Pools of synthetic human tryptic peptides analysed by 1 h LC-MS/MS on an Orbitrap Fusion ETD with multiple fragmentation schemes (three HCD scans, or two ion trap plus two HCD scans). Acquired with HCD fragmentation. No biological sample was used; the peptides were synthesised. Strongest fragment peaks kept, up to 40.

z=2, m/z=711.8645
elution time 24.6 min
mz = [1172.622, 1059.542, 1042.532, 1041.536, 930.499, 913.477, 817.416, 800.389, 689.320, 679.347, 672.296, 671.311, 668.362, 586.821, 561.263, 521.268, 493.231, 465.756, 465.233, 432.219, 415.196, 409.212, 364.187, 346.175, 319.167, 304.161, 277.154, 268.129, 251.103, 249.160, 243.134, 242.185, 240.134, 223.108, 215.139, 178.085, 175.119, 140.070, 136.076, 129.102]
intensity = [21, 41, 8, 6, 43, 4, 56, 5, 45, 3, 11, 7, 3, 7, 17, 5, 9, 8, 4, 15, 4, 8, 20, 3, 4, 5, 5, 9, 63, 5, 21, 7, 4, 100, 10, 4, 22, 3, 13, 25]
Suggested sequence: SYLELKQEQER (firm)
Calculated monoisotopic mass: 1421.7151 Da
Share of listed intensity explained: 90%
Bonds covered: 9 of 10
Precursor neutral mass: 1421.714 Da
Order taken from the database: S1-Y2
Assigned peaks: 136.076 = immonium Y; 175.119 = y1; 215.139 = int(LE-CO); 223.108 = a2; 242.185 = int(LK); 243.134 = int(LE); 249.160 = int(YL-CO); 251.103 = b2; 277.154 = int(YL); 304.161 = y2; 346.175 = b3-H2O; 364.187 = b3; 409.212 = y6 2+; 415.196 = y3-NH3; 432.219 = y3; 465.233 = a4; 465.756 = y7 2+; 493.231 = b4; 521.268 = y8-H2O 2+; 561.263 = y4; 586.821 = y9 2+; 671.311 = y5-H2O; 672.296 = y5-NH3; 689.320 = y5; 800.389 = y6-NH3; 817.416 = y6; 913.477 = y7-NH3; 930.499 = y7; 1041.536 = y8-H2O; 1059.542 = y8; 1172.622 = y9